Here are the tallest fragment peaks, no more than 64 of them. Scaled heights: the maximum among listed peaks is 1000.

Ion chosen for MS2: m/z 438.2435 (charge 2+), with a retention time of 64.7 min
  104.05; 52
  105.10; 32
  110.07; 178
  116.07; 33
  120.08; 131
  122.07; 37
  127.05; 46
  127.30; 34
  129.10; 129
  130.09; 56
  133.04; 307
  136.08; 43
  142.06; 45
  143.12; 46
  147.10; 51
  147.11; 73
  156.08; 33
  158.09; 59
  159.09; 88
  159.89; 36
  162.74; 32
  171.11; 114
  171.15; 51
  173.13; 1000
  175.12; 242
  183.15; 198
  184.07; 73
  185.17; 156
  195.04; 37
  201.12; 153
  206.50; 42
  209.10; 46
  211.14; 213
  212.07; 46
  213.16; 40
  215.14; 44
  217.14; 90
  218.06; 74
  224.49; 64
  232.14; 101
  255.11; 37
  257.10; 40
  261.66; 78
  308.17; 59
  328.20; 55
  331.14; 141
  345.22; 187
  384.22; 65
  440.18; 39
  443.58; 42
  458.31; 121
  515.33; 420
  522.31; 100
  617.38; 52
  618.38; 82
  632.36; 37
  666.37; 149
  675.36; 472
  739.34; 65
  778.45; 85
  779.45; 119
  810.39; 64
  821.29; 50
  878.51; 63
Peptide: SLC(+57.02)GLLGR
Match probability: 99%
Modified residues: carbamidomethylation on C3; Chemical formula: C36H66N12O11S; Calculated mass: 874.4695 Da; Precursor error: +3.4 ppm; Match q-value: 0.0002; Measured neutral mass: 874.472 Da
Peak annotations: 173.13 is a2; 675.36 is y6; 515.33 is y5; 133.04 is C(cam) immonium; 175.12 is y1; 345.22 is y3; 201.12 is b2; 331.14 is LC(+57.02)G internal; 458.31 is y4; 171.11 is GL internal; 232.14 is y2; 218.06 is C(+57.02)G internal; 158.09 is y1-NH3; 328.20 is y3-NH3; 143.12 is GL-CO internal

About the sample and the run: Source species: Chlamydomonas reinhardtii. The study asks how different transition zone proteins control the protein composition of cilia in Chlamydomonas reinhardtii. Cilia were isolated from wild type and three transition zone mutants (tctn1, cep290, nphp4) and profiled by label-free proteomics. Recorded for this sample: strain: 21gr (CC-1690, mt+); genotype: wild type; material: cilia. Enzymatic digestion was performed using trypsin. MS instrument: Q Exactive HF | fragmentation: HCD.